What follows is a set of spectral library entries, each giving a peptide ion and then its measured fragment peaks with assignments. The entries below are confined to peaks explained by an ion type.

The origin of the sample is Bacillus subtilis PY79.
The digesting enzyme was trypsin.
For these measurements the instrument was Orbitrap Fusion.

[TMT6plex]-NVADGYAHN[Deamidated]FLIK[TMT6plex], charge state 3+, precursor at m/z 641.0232
110.072 90 imm(H)
136.076 36 imm(Y)
230.171 100 cleaved tag
344.214 20 b1
376.277 72 y1
443.284 19 b2
489.362 48 y2
514.321 18 b3
602.446 38 y3
629.348 64 b4
686.370 83 b5
749.515 72 y4
821.438 62 a6
849.434 92 b6
864.542 47 y5
892.476 13 a7
920.471 72 b7
1172.562 24 b9
Posterior probability: 99%

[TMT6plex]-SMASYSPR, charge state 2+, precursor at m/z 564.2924
136.076 15 imm(Y)
175.120 15 y1
230.171 57 cleaved tag
255.146 23 y2-NH3
272.173 8 y2
289.208 3 a1
317.203 9 b1
342.179 5 y3-NH3
420.250 3 a2
448.244 7 b2
519.282 16 b3
555.287 5 p-H2O^2+
578.319 3 a4
588.304 9 b4-H2O
606.314 34 b4
609.302 4 y5
680.339 6 y6
741.382 10 a5
751.368 8 b5-H2O
769.378 30 b5
811.380 9 y7
828.416 9 a6
838.399 4 b6-H2O
856.410 17 b6
1127.576 100 p
Posterior probability: 99%

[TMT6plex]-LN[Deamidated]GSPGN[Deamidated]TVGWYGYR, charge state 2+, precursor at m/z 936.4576
136.076 10 imm(Y)
175.119 15 y1
230.171 100 cleaved tag
315.260 17 a1
321.156 5 y2-NH3
343.255 18 b1
378.179 5 y3-NH3
458.283 61 b2
487.309 5 a3
515.305 16 b3
541.243 7 y4-NH3
558.269 4 y4
574.341 10 a4
602.336 9 b4
801.370 5 y6
871.437 11 b7
900.438 5 y7
972.483 5 b8
983.475 4 y8-H2O
1001.486 75 y8
1116.512 7 y9
1128.575 7 b10
1270.589 4 y11
1414.641 25 y13
Posterior probability: 99%

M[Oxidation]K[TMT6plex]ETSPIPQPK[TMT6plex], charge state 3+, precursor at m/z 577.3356
102.055 4 imm(E)
230.171 46 cleaved tag
376.277 27 y1
473.330 100 y2
505.303 5 b2
583.378 4 y3-H2O
584.363 6 y3-NH3
634.346 7 b3
671.394 4 b4-CH4SO
698.442 30 y4
758.427 9 b5-CH4SO
804.417 7 b5-H2O
822.425 9 b5
968.564 9 b7-CH4SO
1032.561 4 b7
Posterior probability: 99%

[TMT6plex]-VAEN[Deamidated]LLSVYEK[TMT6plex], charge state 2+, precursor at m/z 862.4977
102.055 3 imm(E)
136.076 19 imm(Y)
230.171 100 cleaved tag
301.245 18 a1
316.115 5 internal AEN[Deamidated]
329.240 21 b1
372.282 3 a2
376.277 50 y1
400.277 14 b2
487.309 4 y2-H2O
501.325 4 a3
505.320 15 y2
529.321 10 b3
644.348 55 b4
668.385 18 y3
729.439 4 a5
757.433 22 b5
767.453 7 y4
854.484 12 y5
870.516 14 b6
939.538 13 b7-H2O
957.549 9 b7
967.569 6 y6
1038.607 6 b8-H2O
1056.619 3 b8
1080.652 5 y7
Posterior probability: 99%

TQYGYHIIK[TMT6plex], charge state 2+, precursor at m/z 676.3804
110.072 29 imm(H)
136.076 17 imm(Y)
212.104 4 b2-H2O
221.093 3 internal YG
223.156 16 internal HI-CO
230.114 31 b2
230.171 76 cleaved tag
251.151 10 internal HI
273.136 5 internal YH-CO
301.131 7 internal YH
358.152 14 internal GYH
370.256 11 y4^2+
376.277 70 y1
393.178 3 b3
414.215 4 internal YHI
450.200 4 b4
471.237 4 internal GYHI
489.362 100 y2
521.216 8 internal YGYH
602.446 64 y3
722.327 8 a6
732.313 3 b6-H2O
739.505 26 y4
750.323 10 b6
902.568 3 y5
959.591 8 y6
1122.646 6 y7
Posterior probability: 99%